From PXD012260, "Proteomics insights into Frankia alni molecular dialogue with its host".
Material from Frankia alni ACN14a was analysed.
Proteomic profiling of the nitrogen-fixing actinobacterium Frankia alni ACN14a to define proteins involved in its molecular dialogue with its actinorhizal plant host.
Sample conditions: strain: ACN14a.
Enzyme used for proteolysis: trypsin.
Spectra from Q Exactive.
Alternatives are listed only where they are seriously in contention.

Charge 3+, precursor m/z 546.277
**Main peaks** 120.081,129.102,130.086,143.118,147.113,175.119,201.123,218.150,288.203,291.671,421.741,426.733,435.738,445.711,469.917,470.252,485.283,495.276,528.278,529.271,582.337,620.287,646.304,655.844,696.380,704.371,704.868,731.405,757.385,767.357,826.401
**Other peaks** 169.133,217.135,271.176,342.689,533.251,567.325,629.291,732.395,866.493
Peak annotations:
| m/z | ion |
|---|---|
| 147.113 | y1 +K |
| 218.150 | y2 +A |
| 620.287 | y6 |
| 767.357 | y7 +F |
| 629.291 | b5 |
| 757.385 | b6 +K |
| 435.738 | b7^2 +I |
| 129.102 | y1-H2O |
| 130.086 | y1-NH3 |
| 426.733 | b7-H2O^2 |
| 201.123 | a2 |
| 529.271 | int ERDK |
| 120.081 | imm F |
First choice: DIERDKIFSADEAK
Match confidence: 0.99
Modified residues: none | Cleavages seen: 6 of 13 | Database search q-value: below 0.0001 | Source protein: ATP-dependent Clp protease proteolytic subunit (clpP, Q0RPH2) | Residues: 192-205 | Precursor neutral mass: 1635.809 Da
Probably mixed in: GGLPGGSKDGLGGPPGGRV (3+, m/z 545.63): y5 485.283, y6 582.337, y8 696.380, b10 826.401